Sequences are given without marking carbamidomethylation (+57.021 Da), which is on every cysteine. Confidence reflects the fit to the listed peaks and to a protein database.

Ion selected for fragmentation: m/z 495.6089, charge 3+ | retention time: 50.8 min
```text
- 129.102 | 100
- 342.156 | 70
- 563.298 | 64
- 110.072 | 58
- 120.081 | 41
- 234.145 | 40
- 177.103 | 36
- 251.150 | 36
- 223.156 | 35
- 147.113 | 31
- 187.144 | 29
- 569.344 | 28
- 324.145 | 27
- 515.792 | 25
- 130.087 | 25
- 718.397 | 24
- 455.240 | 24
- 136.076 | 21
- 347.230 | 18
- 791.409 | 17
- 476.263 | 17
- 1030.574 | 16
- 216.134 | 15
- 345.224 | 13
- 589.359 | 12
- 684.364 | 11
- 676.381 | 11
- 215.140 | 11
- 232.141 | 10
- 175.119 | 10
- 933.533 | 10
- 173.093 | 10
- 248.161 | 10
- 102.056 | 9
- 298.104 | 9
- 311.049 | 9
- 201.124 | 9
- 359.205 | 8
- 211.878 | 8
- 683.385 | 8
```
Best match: GFHLPSKEEILSK, 99%
Formula: C68H109N17O20
Theoretical neutral mass: 1483.8035 Da
Cleavages seen: 8 of 12
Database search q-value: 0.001
Source protein: Aminotransferase (aspB, Q18BK6)
Organism: Clostridioides difficile
Measured neutral mass: 1483.805 Da
Fragment matches:
immonium E	102.056
immonium H	110.072
immonium F	120.081
y_1-H2O	129.102
y_1-NH3	130.087
y_1	147.113
a_2	177.103
internal-LS	201.124
y_2-H2O	216.134
internal-HL-CO	223.156
y_2	234.145
internal-HL	251.150
b_3-H2O	324.145
b_3	342.156
y_3	347.230
b_4	455.240
y_9 2+	515.792
y_5	589.359
y_6	718.397
y_8	933.533
y_9	1030.574

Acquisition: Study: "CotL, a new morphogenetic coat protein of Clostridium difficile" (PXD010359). The sample is from Clostridioides difficile 630. The study characterises CotL, a spore coat protein of Clostridioides difficile needed for assembly of the spore coat and exosporium. Shotgun proteomics of purified spores was used to identify spore proteins. Only one run, from strain 630 spores, is deposited here. Experimental condition: strain: 630; material: spores; extract: total spore proteins, urea 8 M. The proteins underwent trypsin digestion. MS2 spectra: HCD, acquired on Q Exactive HF.